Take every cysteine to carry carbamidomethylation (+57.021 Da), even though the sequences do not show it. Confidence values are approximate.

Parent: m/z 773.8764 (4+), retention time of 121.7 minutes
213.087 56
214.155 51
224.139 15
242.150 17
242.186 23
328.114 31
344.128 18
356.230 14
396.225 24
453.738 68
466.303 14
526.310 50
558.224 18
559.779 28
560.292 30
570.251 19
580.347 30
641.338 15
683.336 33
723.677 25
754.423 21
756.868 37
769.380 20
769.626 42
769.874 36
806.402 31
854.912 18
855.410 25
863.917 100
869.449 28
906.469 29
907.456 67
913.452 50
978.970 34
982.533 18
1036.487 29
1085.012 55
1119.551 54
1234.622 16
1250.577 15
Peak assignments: int PD 213.09, a2 214.16, b2-18 224.14, b2 242.15, int LK 242.19, int PDD 328.11, int PDM 344.13, int LKN 356.23, b7-18(2+) 396.23, b8-18(2+) 453.74, b4-17 466.30, y4 526.31, int PDMVD 558.22, b10-18(2+) 559.78, b5-17 580.35, y5 641.34, y11(2+) 683.34, y18(3+) 723.68, y6 754.42, y12(2+) 756.87, prec-18(4+) 769.38, prec-17(4+) 769.63, prec-17(4+)+i 769.87, y13(2+) 806.40, y14-18(2+) 854.91, b15-18(2+) 855.41, y14(2+) 863.92, y7 869.45, b8-18 906.47, b8-17 907.46, y15(2+) 913.45, y16(2+) 978.97, y8 982.53, y17(2+) 1036.49, y18(2+) 1085.01, y10 1234.62, b11-17 1250.58
Call: QILKNPDDPDMVDVFMDHLDIDHNKK [very strong, 99%]
Modifications: none; Molecular formula: C134H210N36O44S2; Calculated mass: 3091.4743 Da; Precursor error: +0.7 ppm; Share of listed intensity explained: 92%; Bond coverage: 15 of 25; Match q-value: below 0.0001; Taxon: Homo sapiens; Measured neutral mass: 3091.476 Da; Order not shown by the fragments: Q1-I2, L3-D8, D17-H18, H23-K26

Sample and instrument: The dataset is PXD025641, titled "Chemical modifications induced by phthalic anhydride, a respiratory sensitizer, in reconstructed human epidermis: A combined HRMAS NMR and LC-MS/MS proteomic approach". The sample was taken from Homo sapiens. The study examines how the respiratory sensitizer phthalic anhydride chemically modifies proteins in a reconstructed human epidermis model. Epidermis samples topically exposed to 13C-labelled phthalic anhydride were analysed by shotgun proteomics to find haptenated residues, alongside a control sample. The proteins had been digested by trypsin. Spectrometer: Q Exactive HF.